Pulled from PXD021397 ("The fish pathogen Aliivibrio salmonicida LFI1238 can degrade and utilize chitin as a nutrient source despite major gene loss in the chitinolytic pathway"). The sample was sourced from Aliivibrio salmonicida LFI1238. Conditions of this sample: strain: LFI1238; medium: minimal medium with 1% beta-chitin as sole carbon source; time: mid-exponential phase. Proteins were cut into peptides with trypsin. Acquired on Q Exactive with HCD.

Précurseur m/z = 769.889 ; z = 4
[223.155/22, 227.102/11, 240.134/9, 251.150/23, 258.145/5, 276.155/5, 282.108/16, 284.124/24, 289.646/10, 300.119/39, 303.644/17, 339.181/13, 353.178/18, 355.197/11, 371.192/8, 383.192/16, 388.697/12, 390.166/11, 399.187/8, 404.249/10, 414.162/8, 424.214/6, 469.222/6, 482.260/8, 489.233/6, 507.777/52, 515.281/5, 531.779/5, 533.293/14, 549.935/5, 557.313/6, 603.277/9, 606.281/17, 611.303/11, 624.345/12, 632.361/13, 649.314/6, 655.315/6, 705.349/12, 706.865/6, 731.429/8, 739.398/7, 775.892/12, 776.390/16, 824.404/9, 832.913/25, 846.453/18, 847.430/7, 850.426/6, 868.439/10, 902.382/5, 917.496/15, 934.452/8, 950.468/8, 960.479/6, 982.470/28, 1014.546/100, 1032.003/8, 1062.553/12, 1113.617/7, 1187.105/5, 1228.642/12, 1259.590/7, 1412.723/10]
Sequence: HIAM[Oxidation]HVAASKPEYVNPSDVPADVVEKEK (0.99)
Mods: oxidation on M4 | Calculated monoisotopic mass: 3075.5335 Da | Share of listed intensity explained: 87% | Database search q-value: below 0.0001 | From protein: Elongation factor Ts (tsf, B6EK56) | Location: 167-194 | Species: Aliivibrio salmonicida | Measured neutral mass: 3075.527 Da | Order not fixed by the main ion series: H1-I2, A3-M4, P11-V14, P16-S17, E27-K28
Labelled peaks: y2 276.155 | y3 404.249 | y4 533.293 | y5 632.361 | y6 731.429 | y7 846.453 | y8 917.496 | y9 1014.546 | y9^2+ 507.777 | y10 1113.617 | y10^2+ 557.313 | y11 1228.642 | y13 1412.723 | y13^2+ 706.865 | b2 251.150 | b4 469.222 | b5 606.281 | b5^2+ 303.644 | b6 705.349 | b6^2+ 353.178 | b7 776.390 | b7^2+ 388.697 | b8 847.430 | b8^2+ 424.214 | b9 934.452 | b10 1062.553 | b10^2+ 531.779 | b14^2+ 775.892 | b15^2+ 832.913 | b18^2+ 982.470 | b18^3+ 655.315 | b19^2+ 1032.003 | y2-18 258.145 | y4-18 515.281 | y17-18^2+ 950.468 | b15-17^2+ 824.404 | a2 223.155 | int PE 227.102 | int PSD-18 282.108 | int PAD 284.124 | int PSD 300.119 | int KPE 355.197 | int DVPA 383.192 | int PEY 390.166 | int PSDV 399.187 | int NPSD 414.162 | int PADVV 482.260 | int PEYV 489.233 | int PEYVN 603.277 | int PADVVE 611.303